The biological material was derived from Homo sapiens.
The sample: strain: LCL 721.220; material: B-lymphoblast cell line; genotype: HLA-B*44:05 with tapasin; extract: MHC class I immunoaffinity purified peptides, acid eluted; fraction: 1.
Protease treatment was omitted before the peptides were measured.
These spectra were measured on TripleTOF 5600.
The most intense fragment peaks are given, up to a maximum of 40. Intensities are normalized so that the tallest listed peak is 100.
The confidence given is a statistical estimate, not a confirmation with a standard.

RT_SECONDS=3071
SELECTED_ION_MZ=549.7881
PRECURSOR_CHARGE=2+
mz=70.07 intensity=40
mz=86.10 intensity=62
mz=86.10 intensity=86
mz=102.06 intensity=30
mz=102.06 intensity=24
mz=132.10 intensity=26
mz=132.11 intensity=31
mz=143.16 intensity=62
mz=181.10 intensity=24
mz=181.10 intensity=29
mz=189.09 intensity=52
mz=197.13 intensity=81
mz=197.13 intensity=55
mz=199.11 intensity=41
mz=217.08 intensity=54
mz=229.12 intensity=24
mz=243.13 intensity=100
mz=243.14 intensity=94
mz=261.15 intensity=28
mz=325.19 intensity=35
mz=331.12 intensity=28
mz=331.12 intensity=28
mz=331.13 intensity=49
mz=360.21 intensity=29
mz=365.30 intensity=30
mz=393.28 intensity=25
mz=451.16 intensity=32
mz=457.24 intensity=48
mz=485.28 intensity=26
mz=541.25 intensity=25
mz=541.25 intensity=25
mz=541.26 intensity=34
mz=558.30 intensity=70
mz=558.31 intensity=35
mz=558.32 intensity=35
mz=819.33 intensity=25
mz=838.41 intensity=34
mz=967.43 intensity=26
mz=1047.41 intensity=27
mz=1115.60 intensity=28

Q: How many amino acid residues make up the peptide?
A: It contains 10 residues.

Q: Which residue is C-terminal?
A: The residue is leucine or isoleucine (L/I).

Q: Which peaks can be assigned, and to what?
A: 86.10 = imm. L/I, 132.10 = y1, 189.09 = a2, 217.08 = b2, 243.13 = y2-H2O, 325.19 = NPL internal, 331.12 = b3, 360.21 = y3, 541.26 = b5, 558.31 = y5

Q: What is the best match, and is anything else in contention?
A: SENPLPTVEI
Assignment confidence: 98%